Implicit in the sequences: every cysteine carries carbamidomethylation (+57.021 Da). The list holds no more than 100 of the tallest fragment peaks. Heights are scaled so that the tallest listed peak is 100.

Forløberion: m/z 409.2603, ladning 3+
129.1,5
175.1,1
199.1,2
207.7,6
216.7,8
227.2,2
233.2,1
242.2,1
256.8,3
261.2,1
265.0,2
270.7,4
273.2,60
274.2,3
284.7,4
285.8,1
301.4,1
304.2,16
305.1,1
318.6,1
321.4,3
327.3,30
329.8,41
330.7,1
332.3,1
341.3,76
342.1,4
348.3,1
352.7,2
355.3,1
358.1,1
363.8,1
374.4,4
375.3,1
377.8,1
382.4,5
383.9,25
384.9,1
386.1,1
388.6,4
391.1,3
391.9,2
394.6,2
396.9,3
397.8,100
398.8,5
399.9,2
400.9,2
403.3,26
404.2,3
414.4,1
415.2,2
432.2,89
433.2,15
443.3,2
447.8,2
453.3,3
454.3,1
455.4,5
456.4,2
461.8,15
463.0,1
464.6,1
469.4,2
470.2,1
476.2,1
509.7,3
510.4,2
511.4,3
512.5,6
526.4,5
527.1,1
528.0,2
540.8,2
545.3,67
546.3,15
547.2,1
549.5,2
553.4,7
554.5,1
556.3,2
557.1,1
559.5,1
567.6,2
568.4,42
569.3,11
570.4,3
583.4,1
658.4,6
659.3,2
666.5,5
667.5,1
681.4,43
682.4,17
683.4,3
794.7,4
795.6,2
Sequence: KVLGGLLIQER [firm]
Mods: none
Elemental formula: C55H100N16O15
Explained intensity: 75%
Measured neutral mass: 1224.759 Da
Fragment assignments: 304.2 = y2 | 432.2 = y3 | 545.3 = y4 | 273.2 = y4²⁺ | 658.4 = y5 | 329.8 = y5²⁺ | 455.4 = b5 | 568.4 = b6 | 284.7 = b6²⁺ | 681.4 = b7 | 794.7 = b8 | 397.8 = b8²⁺ | 461.8 = b9²⁺ | 526.4 = b10²⁺ | 341.3 = b3 or b7²⁺ | 403.3 = precursor-H2O³⁺ | 433.2 = y3 13C | 456.4 = b5 13C | 546.3 = y4 13C | 569.3 = b6 13C | 659.3 = y5 13C | 682.4 = b7 13C | 795.6 = b8 13C

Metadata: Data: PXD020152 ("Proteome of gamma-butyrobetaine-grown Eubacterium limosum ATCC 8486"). The analysed material came from Eubacterium limosum. Recorded for this sample: strain: ATCC 8486; genome: CP019962.1; material: cells; treatment: gamma-butyrobetaine as growth substrate; dose: 50 mM; medium: defined anaerobic low salt medium. Cleavage enzyme: trypsin. The instrument used was Orbitrap Fusion. MS2 resolution: low (0.5 m/z tolerance).